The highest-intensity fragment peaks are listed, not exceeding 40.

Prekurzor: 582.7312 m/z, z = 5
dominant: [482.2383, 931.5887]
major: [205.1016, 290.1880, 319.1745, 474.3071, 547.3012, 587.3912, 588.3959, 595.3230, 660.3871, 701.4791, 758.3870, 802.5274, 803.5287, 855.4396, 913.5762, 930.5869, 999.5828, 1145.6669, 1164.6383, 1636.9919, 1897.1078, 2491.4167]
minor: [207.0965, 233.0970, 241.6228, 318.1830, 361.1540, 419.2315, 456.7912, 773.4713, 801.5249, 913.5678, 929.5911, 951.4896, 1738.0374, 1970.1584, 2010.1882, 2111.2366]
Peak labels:
y4	482.2383
y5	595.3230
y3	319.1745
a2	290.1880
y7	855.4396
y21	2491.4167
y6	758.3870
y4++	241.6228
b2	318.1830
b3	419.2315
y8-NH3	951.4896
Best candidate: [+57.0215]-IFTPLLHQIELEKPKPIPYIYGSR
Conf.: weak, 40%
Could also be: anything else (weak, 60%)

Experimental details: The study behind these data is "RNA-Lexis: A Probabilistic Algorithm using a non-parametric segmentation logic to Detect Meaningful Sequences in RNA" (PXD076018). Taxonomy: Homo sapiens. Digestion was done with trypsin. What were the spectra measured on? Orbitrap Exploris 480. These are deconvoluted peaks, so an ion of higher charge, the precursor included, can appear at its 1+ m/z.